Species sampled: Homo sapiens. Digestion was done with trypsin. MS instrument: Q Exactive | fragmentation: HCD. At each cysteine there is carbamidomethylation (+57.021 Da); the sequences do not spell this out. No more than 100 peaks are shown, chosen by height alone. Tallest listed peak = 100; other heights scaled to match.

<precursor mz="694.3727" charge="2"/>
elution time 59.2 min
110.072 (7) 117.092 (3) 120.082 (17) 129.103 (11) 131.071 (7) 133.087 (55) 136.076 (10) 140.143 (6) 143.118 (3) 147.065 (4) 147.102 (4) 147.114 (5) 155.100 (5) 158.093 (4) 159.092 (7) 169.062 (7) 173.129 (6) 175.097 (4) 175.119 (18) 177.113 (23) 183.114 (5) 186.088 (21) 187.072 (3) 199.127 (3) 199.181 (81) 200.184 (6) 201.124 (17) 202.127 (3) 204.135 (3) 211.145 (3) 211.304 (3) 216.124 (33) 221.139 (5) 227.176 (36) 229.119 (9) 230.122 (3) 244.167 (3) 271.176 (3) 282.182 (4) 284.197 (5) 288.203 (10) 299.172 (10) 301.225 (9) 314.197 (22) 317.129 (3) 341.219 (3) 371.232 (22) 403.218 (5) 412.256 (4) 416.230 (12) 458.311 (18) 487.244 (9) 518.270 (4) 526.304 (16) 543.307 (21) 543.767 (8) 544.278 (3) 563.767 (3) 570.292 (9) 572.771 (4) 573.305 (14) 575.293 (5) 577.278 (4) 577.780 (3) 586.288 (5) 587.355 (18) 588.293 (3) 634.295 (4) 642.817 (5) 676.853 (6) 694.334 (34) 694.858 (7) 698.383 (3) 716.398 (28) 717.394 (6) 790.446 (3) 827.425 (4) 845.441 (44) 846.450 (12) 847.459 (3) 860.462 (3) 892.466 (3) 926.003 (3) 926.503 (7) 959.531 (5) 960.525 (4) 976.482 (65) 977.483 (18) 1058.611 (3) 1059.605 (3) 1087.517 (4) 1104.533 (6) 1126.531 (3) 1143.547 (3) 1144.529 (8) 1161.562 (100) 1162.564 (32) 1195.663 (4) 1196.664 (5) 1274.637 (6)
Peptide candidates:
1) LLGQMEEEGILR [very strong]
Mods: none
Molecular formula: C59H102N16O20S
Monoisotopic mass: 1386.7177 Da
Error: +9.5 ppm
Explained intensity: 52%
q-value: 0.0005
Source protein: Phosphoenolpyruvate carboxykinase, cytosolic [GTP] (PCK1, P35558)
Protein positions: 56-67
Protein's organism: Homo sapiens
Measured neutral mass: 1386.731 Da
Fragment ions: y10 at 1161.56; a2 at 199.18; y8 at 976.48; y7 at 845.44; b2 at 227.18; y10 13C at 1162.56; y6 at 716.40; int(GQ) at 186.09; y8 13C at 977.48; y5 at 587.36; y4 at 458.31; y1 at 175.12; y7 13C at 846.45; y2 at 288.20; int(LGQ) at 299.17; y9-H2O++ at 543.77; y10-NH3 at 1144.53; int(EG-H2O) at 169.06; y11 at 1274.64; y9 at 1104.53; a2 13C at 200.18; b3 at 284.20; b4 at 412.26; y10-NH3++ at 572.77; y9-NH3 at 1087.52; y7-H2O at 827.43; y1-NH3 at 158.09; y7 13C2 at 847.46; y2-NH3 at 271.18; y10-H2O at 1143.55; int(GQM) at 317.13; int(EG) at 187.07; y6-H2O at 698.38